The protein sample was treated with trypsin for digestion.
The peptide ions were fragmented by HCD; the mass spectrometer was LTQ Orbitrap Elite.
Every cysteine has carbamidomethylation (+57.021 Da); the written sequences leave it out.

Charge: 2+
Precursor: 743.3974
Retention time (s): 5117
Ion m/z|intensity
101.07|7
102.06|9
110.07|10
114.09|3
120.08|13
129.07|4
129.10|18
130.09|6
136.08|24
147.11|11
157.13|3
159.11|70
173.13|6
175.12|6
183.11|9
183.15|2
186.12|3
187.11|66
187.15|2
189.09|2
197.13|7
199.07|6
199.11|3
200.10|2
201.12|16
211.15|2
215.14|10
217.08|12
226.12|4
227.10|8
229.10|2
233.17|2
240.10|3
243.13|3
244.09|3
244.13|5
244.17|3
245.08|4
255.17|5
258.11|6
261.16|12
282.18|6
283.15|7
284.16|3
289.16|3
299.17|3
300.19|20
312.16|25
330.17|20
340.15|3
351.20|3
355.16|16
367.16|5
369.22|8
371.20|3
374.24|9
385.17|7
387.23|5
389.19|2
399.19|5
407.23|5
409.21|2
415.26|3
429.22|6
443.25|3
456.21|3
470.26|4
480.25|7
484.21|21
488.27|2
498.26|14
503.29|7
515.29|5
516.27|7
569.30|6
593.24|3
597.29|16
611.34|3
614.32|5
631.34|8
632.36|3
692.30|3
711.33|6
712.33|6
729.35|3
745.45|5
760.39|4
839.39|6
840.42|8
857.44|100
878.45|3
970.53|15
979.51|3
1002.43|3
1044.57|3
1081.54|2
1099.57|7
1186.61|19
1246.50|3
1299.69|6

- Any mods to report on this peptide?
  Modifications to report: none.

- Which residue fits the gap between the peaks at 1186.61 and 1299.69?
  Observed 113.08, residue mass 113.08, matched to leucine or isoleucine (L/I).

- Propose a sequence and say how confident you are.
  SVLSEIPEQELNK (confidence 99%)

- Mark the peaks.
  857.44 is y7 | 159.11 is a2 | 187.11 is b2 | 312.16 is int. LSE-H2O | 484.21 is int. PEQE | 330.17 is int. LSE | 300.19 is b3 | 1186.61 is y10 | 129.10 is y1-H2O | 201.12 is int. LS | 597.29 is int. PEQEL | 355.16 is int. PEQ | 970.53 is y8 | 498.26 is b5-H2O | 217.08 is int. SE | 261.16 is y2 | 147.11 is y1 | 215.14 is int. EI-CO | 183.11 is int. LS-H2O | 102.06 is E immonium | 374.24 is y3 | 840.42 is y7-NH3 | 369.22 is b4-H2O | 227.10 is int. PE | 631.34 is y5 | 516.27 is b5 | 503.29 is y4 | 1099.57 is y9 | 101.07 is Q immonium | 173.13 is int. LS-CO | 282.18 is b3-H2O | 429.22 is y7++ | 711.33 is int. PEQELN | 258.11 is int. EQ | 130.09 is y1-NH3 | 199.07 is int. SE-H2O | 1299.69 is y11 | 244.13 is y2-NH3 | 387.23 is b4 | 614.32 is y5-NH3 | 760.39 is y6 | 243.13 is int. EI | 371.20 is int. QEL | 199.11 is int. PE-CO | 443.25 is int. LSEI | 240.10 is int. EQ-H2O | 611.34 is b6-H2O | 183.15 is int. IP-CO | 189.09 is int. SE-CO | 488.27 is a5 | 211.15 is int. IP

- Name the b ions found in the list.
  b2, b3, b4 and b5.

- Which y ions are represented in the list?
  y1, y2, y3, y4, y5, y6, y7, y8, y9, y10 and y11.

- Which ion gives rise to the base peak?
  m/z 857.44 is y7: the last 7 residues (PEQELNK), charge 1+.